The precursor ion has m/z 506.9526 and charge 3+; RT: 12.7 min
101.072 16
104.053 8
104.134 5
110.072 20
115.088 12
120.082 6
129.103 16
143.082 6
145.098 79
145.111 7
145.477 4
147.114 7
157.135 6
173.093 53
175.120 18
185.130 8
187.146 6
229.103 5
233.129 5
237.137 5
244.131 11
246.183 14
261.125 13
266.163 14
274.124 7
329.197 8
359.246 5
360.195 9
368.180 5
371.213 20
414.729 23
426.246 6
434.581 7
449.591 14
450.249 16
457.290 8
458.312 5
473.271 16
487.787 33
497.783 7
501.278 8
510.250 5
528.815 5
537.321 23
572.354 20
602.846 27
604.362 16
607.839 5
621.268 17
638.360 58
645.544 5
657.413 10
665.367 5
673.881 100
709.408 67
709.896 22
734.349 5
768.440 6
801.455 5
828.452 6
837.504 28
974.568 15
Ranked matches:
#1 TAAAMVHKHNVIAR, near certain
Modified residues: none; Share of listed intensity explained: 69%; Bond coverage: 12 of 13; Protein match: CO dehydrogenase/acetyl-CoA synthase delta subunit (DEACI_1301, A0A8S0Y3A1); Position in protein: 173-186; Observed mass: 1517.836 Da; Specificity: one end was not made by the enzyme; Residues whose order the peaks leave open: I12-A13
Interpreted peaks: 673.88 [y12²⁺], 145.10 [a2], 709.41 [y6], 638.36 [y11²⁺], 173.09 [b2], 487.79 [y8²⁺], 837.50 [y7], 602.85 [y10²⁺], 537.32 [y9²⁺], 110.07 [imm(H)], 572.35 [y5], 175.12 [y1], 473.27 [y13³⁺], 974.57 [y8], 266.16 [internal HK], 449.59 [y12³⁺], 115.09 [internal AA-CO], 244.13 [b3], 104.05 [imm(M)], 501.28 [precursor-NH3³⁺], 185.13 [internal IA], 274.12 [internal AAM], 143.08 [internal AA], 157.14 [internal IA-CO], 359.25 [y3], 458.31 [y4], 237.14 [internal VH], 528.82 [y9-NH3²⁺], 665.37 [y12-NH3²⁺], 368.18 [internal MVH]

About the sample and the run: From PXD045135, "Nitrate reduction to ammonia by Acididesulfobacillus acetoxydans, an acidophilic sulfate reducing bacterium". The sample was obtained from Acididesulfobacillus acetoxydans. Conditions of this sample: strain: DSM 29876; material: cells; medium: anoxic basal medium with glycerol and yeast extract; time: mid-exponential phase; treatment: nitrate as electron acceptor (20 mM nitrate). Protease used: trypsin. Instrument used: Orbitrap Exploris 480. Fragmentation used: HCD.